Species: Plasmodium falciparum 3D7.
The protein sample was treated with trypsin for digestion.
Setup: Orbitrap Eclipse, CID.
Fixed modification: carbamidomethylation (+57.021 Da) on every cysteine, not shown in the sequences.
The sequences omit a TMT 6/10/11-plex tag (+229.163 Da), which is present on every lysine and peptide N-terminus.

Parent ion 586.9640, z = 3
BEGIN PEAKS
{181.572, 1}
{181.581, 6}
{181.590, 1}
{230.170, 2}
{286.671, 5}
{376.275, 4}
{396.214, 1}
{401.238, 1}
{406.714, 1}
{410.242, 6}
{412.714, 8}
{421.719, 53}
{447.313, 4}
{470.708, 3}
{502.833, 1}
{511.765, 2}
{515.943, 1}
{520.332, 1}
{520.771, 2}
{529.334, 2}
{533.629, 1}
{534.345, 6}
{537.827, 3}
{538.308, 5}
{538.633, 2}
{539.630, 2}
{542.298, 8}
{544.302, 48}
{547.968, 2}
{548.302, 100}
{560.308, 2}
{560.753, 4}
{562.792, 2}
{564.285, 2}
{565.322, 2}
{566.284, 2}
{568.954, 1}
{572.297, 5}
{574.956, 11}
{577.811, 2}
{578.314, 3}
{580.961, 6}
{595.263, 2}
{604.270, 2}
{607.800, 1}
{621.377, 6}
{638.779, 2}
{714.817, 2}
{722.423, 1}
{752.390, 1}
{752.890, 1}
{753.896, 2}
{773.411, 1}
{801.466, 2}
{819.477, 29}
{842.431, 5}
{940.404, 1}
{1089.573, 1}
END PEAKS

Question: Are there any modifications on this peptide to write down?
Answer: Yes, the following: phosphorylation on S7.

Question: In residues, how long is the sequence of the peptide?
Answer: Residue count: 13.

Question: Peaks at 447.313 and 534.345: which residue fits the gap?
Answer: The gap comes to 87.032. The residue that fits is serine (S), residue mass 87.032.

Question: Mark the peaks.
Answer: 230.170 whole tag; 286.671 b3 2+; 376.275 y1; 401.238 y6-H2O 2+; 410.242 y6 2+; 421.719 b7-H3PO4 2+; 447.313 y2; 470.708 b7 2+; 520.771 b9-H3PO4 2+; 534.345 y3; 560.753 b9-H2O 2+; 564.285 b10-H3PO4 2+; 580.961 precursor-H2O 3+; 604.270 b10-H2O 2+; 607.800 b11-H3PO4 2+; 621.377 y4; 722.423 y5; 773.411 b6; 801.466 y6-H2O; 819.477 y6; 842.431 b7-H3PO4; 940.404 b7; 1089.573 y10-H3PO4

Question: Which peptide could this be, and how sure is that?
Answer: ARDGGSS(ph)PTSSAK
Match probability: 0.98

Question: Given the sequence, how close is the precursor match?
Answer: Referenced to the computed m/z of 586.9644, the error is -0.7 ppm.